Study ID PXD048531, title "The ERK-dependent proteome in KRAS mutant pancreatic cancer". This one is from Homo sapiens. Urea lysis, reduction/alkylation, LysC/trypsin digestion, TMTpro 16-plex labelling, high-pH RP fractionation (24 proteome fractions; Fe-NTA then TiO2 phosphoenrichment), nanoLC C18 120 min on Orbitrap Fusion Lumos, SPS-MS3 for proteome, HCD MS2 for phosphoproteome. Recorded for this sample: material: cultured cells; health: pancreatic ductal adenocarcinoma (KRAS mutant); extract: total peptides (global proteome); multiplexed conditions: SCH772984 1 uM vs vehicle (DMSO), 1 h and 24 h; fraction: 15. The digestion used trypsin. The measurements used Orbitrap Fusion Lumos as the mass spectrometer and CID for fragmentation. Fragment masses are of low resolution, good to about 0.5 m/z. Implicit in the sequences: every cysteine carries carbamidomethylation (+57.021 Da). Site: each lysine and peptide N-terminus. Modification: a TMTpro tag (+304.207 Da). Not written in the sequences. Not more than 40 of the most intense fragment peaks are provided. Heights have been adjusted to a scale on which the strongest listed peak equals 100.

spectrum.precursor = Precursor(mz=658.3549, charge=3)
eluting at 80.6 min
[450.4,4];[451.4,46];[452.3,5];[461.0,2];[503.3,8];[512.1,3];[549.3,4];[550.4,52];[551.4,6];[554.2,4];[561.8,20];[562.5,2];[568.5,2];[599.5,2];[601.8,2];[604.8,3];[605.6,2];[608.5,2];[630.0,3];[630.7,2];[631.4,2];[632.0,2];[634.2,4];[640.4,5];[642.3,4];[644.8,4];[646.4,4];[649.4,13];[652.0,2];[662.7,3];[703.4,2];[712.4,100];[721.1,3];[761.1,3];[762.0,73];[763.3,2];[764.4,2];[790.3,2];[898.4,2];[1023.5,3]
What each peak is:
m/z 451.4: y(1)
m/z 550.4: y(2)
m/z 649.4: y(3)
m/z 1023.5: b(6)
m/z 561.8: b(7)(2+)
m/z 712.4: b(10)(2+)
m/z 762.0: b(11)(2+)
m/z 452.3: y(1) M+1
m/z 551.4: y(2) M+1
Match: DSDQSWVSDVVK (99%)
Modified residues: only the fixed ones
Taxon: Homo sapiens
Observed mass: 1972.043 Da
Order taken from the database: D1-W6, S8-D9